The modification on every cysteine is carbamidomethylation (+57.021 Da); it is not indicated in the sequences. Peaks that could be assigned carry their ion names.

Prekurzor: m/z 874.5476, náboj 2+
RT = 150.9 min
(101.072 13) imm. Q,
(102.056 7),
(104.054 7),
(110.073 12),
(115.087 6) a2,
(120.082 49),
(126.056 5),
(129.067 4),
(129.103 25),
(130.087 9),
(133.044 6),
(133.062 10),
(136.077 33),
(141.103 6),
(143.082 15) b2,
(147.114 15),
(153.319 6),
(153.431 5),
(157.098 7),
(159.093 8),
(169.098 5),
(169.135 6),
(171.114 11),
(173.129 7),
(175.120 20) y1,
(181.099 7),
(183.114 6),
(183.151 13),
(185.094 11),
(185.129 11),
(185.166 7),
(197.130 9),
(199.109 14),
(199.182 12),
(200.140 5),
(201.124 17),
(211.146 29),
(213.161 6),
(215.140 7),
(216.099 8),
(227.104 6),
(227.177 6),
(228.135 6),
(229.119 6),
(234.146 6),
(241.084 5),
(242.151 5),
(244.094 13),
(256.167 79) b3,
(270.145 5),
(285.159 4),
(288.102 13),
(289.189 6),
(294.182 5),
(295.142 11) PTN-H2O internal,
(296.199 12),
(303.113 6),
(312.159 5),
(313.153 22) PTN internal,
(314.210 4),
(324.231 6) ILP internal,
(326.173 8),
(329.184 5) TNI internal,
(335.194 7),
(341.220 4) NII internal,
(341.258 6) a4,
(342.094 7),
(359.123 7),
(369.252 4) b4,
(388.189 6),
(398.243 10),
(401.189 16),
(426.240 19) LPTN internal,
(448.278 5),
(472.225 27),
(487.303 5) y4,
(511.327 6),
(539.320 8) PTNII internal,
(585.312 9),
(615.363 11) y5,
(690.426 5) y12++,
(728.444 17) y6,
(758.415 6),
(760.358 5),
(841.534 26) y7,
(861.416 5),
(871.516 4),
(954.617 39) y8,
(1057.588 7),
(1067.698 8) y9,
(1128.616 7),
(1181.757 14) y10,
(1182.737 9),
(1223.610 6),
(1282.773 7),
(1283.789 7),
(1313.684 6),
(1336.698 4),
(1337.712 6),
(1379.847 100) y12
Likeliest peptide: AAILPTNIILLQNVVR
Conf.: 0.99
Molecular formula: C80H142N22O21
Monoisotopic mass: 1747.0720 Da
Matched intensity: 39%
Bonds covered: 11 of 15
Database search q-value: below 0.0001
Protein's organism: Candida albicans
Measured neutral mass: 1747.081 Da
Order not shown by the fragments: P5-T6, N13-V15

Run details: This sample is of Candida albicans origin. Protease for the digest: trypsin. MS2 spectra: HCD, acquired on LTQ Orbitrap Elite.